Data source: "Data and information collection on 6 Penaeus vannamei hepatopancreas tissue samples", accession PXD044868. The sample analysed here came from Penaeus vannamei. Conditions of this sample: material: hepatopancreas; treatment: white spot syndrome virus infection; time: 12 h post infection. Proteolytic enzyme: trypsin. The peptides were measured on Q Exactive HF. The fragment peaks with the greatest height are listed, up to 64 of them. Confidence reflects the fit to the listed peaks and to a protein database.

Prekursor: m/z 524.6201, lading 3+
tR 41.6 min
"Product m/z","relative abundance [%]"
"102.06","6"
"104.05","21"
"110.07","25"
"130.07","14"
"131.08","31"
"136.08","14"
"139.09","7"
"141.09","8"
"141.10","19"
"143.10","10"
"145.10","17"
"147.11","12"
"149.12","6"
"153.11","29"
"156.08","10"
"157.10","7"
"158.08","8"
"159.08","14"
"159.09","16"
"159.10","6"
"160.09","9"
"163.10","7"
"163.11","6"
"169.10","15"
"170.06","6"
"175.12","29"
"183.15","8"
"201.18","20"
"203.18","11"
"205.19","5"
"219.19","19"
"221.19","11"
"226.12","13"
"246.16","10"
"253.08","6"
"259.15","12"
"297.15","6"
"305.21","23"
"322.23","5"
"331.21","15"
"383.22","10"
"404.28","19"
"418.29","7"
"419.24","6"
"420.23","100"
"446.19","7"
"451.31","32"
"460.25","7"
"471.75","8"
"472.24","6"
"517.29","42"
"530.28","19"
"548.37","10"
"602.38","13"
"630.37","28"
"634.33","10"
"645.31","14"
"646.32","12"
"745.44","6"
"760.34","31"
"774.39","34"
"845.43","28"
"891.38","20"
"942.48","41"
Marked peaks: y_1 = 175.12 | y_3 = 331.21 | y_4 = 460.25 | y_5 = 646.32 | y_7 = 774.39 | y_8 = 845.43 | y_9 = 942.48 | y_9(2+) = 471.75 | b_1 = 420.23 | b_2 = 517.29 | b_3 = 630.37 | a_3 = 602.38 | internal PAG = 226.12 | internal PAGA = 297.15 | imm. E = 102.06 | imm. W = 159.09
Top candidate: [iTRAQ8plex]-DPLPAGAWEGVR
Estimated confidence: 0.99
Chemical formula: C64[13C]7H110N19[15N]O20; Precursor error: -1.6 ppm; Matched intensity: 39%; Bonds covered: 9 of 11; Measured neutral mass: 1570.838 Da